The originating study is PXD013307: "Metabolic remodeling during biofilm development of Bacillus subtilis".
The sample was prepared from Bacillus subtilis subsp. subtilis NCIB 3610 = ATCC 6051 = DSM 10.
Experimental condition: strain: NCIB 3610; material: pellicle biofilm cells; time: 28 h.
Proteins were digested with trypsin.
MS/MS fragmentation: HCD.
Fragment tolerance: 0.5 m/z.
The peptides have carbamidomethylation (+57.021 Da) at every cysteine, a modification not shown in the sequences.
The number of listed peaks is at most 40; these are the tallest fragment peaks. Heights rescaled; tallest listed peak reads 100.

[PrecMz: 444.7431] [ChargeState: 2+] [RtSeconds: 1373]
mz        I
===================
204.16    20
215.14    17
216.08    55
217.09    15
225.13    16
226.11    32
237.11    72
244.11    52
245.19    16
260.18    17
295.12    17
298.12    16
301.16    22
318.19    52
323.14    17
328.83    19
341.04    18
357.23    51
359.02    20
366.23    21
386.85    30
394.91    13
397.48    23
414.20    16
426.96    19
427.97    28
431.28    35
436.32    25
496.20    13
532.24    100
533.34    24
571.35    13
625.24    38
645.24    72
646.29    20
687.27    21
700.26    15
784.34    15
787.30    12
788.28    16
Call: NEITLNGK
ID confidence: 99%
Also possible: none found
Molecular formula: C37H65N11O14
Theoretical neutral mass: 887.4712 Da
Precursor mass error: +0.5 ppm
Intensity explained: 49%
Species: Bacillus subtilis
Observed mass: 887.472 Da
Stretches of unproven order: N1-E2, G7-K8
Annotation:
mz,ion
532.24,y5
645.24,y6
216.08,a2
318.19,y3
244.11,b2
357.23,b3
431.28,y4
226.11,b2-H2O
533.34,y5 isotope
301.16,y3-NH3
646.29,y6 isotope
204.16,y2
571.35,b5